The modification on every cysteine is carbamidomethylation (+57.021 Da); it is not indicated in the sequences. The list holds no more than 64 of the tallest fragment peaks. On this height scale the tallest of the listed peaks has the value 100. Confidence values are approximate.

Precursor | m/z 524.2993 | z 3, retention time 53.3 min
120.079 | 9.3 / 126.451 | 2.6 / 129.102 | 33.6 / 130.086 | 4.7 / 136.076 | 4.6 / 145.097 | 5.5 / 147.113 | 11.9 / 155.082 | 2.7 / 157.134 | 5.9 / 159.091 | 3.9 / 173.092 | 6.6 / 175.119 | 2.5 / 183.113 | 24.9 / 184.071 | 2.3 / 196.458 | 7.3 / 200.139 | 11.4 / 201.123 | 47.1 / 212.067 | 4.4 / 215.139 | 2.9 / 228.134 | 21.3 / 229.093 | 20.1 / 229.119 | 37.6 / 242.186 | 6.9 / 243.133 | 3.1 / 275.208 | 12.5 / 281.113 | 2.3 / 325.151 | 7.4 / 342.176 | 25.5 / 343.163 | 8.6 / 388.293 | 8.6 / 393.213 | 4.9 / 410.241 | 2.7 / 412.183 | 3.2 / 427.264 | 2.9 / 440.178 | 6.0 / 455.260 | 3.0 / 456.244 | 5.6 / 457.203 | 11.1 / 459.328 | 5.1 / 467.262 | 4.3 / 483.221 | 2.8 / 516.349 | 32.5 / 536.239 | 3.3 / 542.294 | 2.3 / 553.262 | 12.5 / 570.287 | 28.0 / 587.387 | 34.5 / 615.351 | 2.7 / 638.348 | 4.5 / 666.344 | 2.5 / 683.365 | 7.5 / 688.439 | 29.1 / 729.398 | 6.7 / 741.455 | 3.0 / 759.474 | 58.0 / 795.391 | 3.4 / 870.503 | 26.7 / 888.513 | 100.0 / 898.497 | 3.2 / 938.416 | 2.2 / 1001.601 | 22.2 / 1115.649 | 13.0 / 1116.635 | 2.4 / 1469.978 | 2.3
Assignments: 147.113 is y1 +K; 275.208 is y2 +K; 388.293 is y3 +L; 459.328 is y4 +A; 516.349 is y5 +G; 587.387 is y6 +A; 688.439 is y7 +T; 759.474 is y8 +A; 888.513 is y9 +E; 1001.601 is y10 +I; 1115.649 is y11 +N; 615.351 is y12++ +N; 729.398 is y14++ +DL; 229.119 is b2 +LD; 456.244 is b4 +LN; 570.287 is b5 +N; 683.365 is b6 +I; 129.102 is y1-H2O; 130.086 is y1-NH3; 741.455 is y8-H2O; 870.503 is y9-H2O; 553.262 is b5-NH3; 666.344 is b6-NH3; 795.391 is b7-NH3; 201.123 is a2; 542.294 is a5; 145.097 is internal-AT-CO; 155.082 is internal-AT-H2O; 173.092 is internal-AT; 200.139 is internal-LN-CO; 215.139 is internal-IE-CO; 228.134 is internal-LN; 229.093 is internal-NN; 242.186 is internal-LK; 243.133 is internal-IE; 342.176 is internal-LNN; 343.163 is internal-DLN; 455.260 is internal-LNNI; 457.203 is internal-DLNN
Best candidate: LDLNNIEATAGALKK
Confidence in the match: 0.99
PTMs: none; Chemical formula: C68H119N19O23; Calculated monoisotopic mass: 1569.8726 Da; Precursor error: +2.2 ppm; Matched intensity: 85%; Bonds covered: 14 of 14; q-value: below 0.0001; Source protein: Uncharacterized protein (SMACR_09423, A0A8S8ZBR9); Neutral mass: 1569.876 Da; Residues whose order the peaks leave open: none

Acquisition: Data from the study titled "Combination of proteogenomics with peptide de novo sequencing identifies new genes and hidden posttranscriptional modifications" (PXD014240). Taxon: Sordaria macrospora. Mycelium ground in liquid nitrogen, buffer extraction, ethanol precipitation, trypsin or GluC digestion; fractionated peptides on Ultimate 3000 nanoLC with Q Exactive HF, or unfractionated on Orbitrap Fusion Lumos for label-free quantification and PRM; PEAKS searches. The sample: strain: R19027 (wild type); genotype: wild type; genome: PRJNA391581; material: mycelium; time: 7 days; medium: BMM liquid medium; method: trypsin digestion, pH 8. Digestion enzyme: trypsin.